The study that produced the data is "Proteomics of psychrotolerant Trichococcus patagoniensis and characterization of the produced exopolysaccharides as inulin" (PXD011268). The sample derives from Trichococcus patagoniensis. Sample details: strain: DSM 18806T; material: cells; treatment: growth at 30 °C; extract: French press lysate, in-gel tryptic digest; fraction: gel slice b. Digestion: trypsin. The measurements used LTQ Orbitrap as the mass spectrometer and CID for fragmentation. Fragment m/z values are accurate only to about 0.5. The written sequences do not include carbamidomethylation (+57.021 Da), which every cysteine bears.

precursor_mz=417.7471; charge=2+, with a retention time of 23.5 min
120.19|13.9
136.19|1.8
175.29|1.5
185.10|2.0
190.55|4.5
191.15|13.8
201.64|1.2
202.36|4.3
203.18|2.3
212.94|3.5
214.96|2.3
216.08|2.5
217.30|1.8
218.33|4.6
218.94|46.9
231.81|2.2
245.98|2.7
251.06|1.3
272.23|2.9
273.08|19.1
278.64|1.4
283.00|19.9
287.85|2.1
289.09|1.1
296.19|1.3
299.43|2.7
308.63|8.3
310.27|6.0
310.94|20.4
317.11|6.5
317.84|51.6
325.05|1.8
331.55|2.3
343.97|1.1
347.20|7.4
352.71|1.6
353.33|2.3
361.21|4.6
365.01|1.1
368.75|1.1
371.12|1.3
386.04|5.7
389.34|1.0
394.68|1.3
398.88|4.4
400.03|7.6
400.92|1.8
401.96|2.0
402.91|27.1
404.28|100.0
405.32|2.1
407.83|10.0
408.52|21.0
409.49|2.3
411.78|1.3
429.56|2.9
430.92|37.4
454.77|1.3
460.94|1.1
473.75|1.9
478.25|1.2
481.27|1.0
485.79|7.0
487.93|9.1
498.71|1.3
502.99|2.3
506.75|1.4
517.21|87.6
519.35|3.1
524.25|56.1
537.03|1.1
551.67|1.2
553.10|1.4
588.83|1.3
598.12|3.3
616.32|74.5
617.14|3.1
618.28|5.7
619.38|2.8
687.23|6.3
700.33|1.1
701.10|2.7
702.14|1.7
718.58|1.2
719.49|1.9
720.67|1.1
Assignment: FAVIGTAR [very high]
Mods: none; Formula: C38H63N11O10; Calculated mass: 833.4759 Da; Error: +4.4 ppm; Matched intensity: 61%; Backbone bonds with an ion: 6 of 7; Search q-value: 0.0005; Protein match: Glucose-6-phosphate 1-dehydrogenase (zwf, A0A2T5ILC9); Protein's organism: Trichococcus patagoniensis; Precursor neutral mass: 833.480 Da; Residues whose order the peaks leave open: A7-R8
Matched peaks: a2 at 191.15, b2 at 218.94, y2 at 245.98, y6^2+ at 308.63, b3 at 317.84, y3 at 347.20, y4-H2O at 386.04, y4 at 404.28, y4 13C at 405.32, precursor-H2O^2+ at 408.52, b4 at 430.92, b5 at 487.93, y5 at 517.21, y6-H2O at 598.12, y6 at 616.32, y6 13C at 617.14, y7 at 687.23